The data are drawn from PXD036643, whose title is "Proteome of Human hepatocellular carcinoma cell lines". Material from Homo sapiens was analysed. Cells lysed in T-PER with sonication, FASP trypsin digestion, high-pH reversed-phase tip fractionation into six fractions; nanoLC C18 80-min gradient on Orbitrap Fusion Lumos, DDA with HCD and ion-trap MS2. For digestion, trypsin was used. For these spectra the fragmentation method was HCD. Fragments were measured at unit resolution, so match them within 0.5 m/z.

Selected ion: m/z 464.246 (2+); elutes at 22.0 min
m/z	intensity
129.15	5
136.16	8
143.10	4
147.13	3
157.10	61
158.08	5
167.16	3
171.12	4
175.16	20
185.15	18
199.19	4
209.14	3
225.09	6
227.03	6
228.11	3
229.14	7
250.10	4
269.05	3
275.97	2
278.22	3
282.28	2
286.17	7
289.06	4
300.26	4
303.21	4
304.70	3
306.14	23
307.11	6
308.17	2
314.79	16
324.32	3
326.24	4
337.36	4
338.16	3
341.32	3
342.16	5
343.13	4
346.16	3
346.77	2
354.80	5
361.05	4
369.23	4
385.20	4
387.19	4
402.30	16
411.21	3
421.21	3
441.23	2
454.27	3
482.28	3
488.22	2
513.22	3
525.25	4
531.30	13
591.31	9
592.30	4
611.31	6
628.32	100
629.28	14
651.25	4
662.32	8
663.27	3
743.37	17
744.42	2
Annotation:
mz,ion
175.16,y1
303.21,y2
402.30,y3
531.30,y4
628.32,y5
314.79,y5²⁺
743.37,y6
185.15,b2
300.26,b3
286.17,y2-NH3
385.20,y3-NH3
611.31,y5-NH3
167.16,b2-H2O
157.10,a2
629.28,y5 iso1
744.42,y6 iso1
Possible sequences: {"AIDPEVQR": 0.99}
Mods: none
Formula: C39H66N12O14
Theoretical neutral mass: 926.4821 Da
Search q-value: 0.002
Taxon: Homo sapiens
Observed mass: 926.477 Da
Order taken from the database: A1-I2